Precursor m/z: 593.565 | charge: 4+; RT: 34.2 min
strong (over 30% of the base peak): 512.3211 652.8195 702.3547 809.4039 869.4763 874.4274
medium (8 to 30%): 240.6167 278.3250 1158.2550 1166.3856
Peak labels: 702.3547 [y12^2+] | 652.8195 [y11^2+] | 869.4763 [b9] | 512.3211 [b6] | 809.4039 [y14^2+]
Plausible peptides:
#1 KALAAGIEDVVFDRGGYIYTGR (prob. 60%)

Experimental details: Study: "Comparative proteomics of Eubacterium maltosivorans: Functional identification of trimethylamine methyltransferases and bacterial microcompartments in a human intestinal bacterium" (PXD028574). Biological source: Eubacterium maltosivorans. Eubacterium maltosivorans, a human gut bacterium, was grown on different quaternary amines (carnitine, choline, betaine) and a further condition to identify proteins such as trimethylamine methyltransferases and bacterial microcompartment proteins involved in their degradation. Each condition was done in two biological replicates and analysed by shotgun proteomics. The sample: material: cells; medium: basal medium with 2.5 g/L peptone and 2.5 g/L yeast extract; treatment: carnitine; dose: 20 mM; time: late exponential phase. Peptides were produced with trypsin as the protease. Spectra from Orbitrap Exploris 480, fragmentation method HCD.